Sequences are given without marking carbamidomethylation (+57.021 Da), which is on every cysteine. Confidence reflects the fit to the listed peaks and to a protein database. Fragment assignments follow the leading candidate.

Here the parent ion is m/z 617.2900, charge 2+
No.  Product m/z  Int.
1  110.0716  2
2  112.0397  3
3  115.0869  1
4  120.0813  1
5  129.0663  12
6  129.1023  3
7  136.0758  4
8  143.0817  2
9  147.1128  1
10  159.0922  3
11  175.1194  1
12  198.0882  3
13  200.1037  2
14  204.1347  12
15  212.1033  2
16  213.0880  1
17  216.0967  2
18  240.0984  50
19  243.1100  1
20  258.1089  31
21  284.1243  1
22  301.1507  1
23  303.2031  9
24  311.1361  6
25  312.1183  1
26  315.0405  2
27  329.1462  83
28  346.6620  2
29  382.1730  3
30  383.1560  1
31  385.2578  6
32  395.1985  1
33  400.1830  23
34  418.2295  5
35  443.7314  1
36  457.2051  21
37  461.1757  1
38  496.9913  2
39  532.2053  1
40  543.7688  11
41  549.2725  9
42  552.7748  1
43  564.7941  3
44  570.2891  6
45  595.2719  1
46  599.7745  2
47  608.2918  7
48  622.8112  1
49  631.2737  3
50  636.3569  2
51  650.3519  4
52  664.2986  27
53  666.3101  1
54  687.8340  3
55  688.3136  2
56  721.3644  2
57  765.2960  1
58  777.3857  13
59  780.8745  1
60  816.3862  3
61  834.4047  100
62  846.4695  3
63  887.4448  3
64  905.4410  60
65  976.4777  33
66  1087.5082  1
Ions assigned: 147.1128 y1 +K, 204.1347 y2 +G, 303.2031 y3 +V, 418.2295 y4 +D, 549.2725 y5 +M, 664.2986 y6 +D, 777.3857 y7 +L, 834.4047 y8 +G, 905.4410 y9 +A, 976.4777 y10 +A, 552.7748 y11++ +Q, 258.1089 b2 +(ac)-SQ, 329.1462 b3 +A, 400.1830 b4 +A, 457.2051 b5 +G, 570.2891 b6 +L, 129.1023 y1-H2O, 816.3862 y8-H2O, 1087.5082 y11-NH3, 543.7688 y11-H2O++, 240.0984 b2-H2O, 311.1361 b3-H2O, 312.1183 b3-NH3, 382.1730 b4-H2O, 383.1560 b4-NH3, 301.1507 a3, 608.2918 prec-H2O++, 115.0869 int(AA-CO), 129.0663 int(AG), 143.0817 int(AA), 200.1037 int(QA)
Top candidate: (ac)-SQAAGLDMDVGK
Posterior probability: 90%
Could also be: none found
PTMs: acetylation on the N-terminus
Monoisotopic mass: 1232.5707 Da
Error: -4.3 ppm
Bonds covered: 11 of 11
From protein: NAD kinase (NADK, O95544)
Location: 264-275
Organism: Homo sapiens

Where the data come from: In terms of species, the sample is from Homo sapiens. Acquired with HCD fragmentation.